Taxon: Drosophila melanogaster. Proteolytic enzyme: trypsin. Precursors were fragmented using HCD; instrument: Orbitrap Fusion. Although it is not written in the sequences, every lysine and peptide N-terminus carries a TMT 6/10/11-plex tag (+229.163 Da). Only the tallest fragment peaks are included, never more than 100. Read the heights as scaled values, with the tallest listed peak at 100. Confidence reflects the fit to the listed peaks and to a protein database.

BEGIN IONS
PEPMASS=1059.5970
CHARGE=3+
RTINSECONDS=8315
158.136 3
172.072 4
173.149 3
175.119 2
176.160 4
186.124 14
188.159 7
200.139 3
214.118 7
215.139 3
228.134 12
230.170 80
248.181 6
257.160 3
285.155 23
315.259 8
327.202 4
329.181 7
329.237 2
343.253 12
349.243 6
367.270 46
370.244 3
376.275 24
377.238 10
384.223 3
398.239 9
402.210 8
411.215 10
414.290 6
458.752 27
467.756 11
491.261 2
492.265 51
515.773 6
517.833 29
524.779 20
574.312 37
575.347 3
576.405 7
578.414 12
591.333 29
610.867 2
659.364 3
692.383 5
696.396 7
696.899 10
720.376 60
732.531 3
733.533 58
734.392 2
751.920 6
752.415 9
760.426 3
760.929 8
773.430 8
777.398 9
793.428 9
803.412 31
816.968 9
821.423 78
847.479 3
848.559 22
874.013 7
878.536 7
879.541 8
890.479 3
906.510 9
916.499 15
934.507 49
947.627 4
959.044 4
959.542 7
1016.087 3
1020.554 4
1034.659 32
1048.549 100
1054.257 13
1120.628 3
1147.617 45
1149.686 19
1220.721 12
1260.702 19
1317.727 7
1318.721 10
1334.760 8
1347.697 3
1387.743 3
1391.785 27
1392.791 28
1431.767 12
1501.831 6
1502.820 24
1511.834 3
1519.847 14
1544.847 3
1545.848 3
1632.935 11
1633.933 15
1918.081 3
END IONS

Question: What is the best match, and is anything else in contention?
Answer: FDVETINVLGNIIQGNADSVDKK
Posterior probability: 99%

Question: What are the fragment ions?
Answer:
mz,ion
172.072,internal GN
186.124,internal NV-CO
200.139,internal IN-CO
214.118,internal NV
215.139,internal TI
228.134,internal IN
230.170,intact tag
285.155,internal LGN
327.202,internal INV
329.181,internal TIN
349.243,a1
367.270,y2++
376.275,y1
377.238,b1
384.223,internal NVLG
398.239,internal LGNI
492.265,b2
517.833,y5++
575.347,y6++
591.333,b3
610.867,y7++
692.383,a4
696.396,y9++
696.899,y9++ 13C
720.376,b4
733.533,y2
751.920,y10-NH3++
752.415,y10-NH3++ 13C
760.426,y10++
793.428,a5
803.412,b5-H2O
816.968,y11++
821.423,b5
848.559,y3
906.510,a6
916.499,b6-H2O
934.507,b6
947.627,y4
959.044,y14++
959.542,y14++ 13C
1020.554,a7
1034.659,y5
1048.549,b7
1147.617,b8
1149.686,y6
1220.721,y7
1260.702,b9
1317.727,b10
1318.721,b10 13C
1334.760,y8
1391.785,y9
1392.791,y9 13C
1431.767,b11
1501.831,y10-H2O
1502.820,y10-NH3
1519.847,y10
1544.847,b12
1545.848,b12 13C
1632.935,y11
1633.933,y11 13C